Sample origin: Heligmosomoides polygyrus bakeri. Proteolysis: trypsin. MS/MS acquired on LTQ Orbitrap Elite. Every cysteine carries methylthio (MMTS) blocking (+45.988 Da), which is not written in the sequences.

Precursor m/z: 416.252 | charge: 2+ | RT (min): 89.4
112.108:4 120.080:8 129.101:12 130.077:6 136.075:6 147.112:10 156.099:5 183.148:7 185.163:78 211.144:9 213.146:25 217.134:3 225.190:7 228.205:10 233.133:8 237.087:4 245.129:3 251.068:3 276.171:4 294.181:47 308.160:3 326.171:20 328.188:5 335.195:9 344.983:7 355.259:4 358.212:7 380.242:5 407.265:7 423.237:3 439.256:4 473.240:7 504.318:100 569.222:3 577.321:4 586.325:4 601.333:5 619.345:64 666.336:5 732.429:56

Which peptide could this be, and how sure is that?
VLDPIFK
How sure: 99%

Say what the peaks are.
mz,ion
120.080,immonium F
129.101,y1-18
147.112,y1
183.148,int. PI-28
185.163,a2
211.144,int. PI
276.171,y2-18
294.181,y2
326.171,int. LDP
328.188,b3
358.212,int. PIF
407.265,y3
439.256,int. LDPI
473.240,int. DPIF
504.318,y4
601.333,y5-18
619.345,y5
732.429,y6

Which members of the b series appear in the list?
b3.

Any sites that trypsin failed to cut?
None.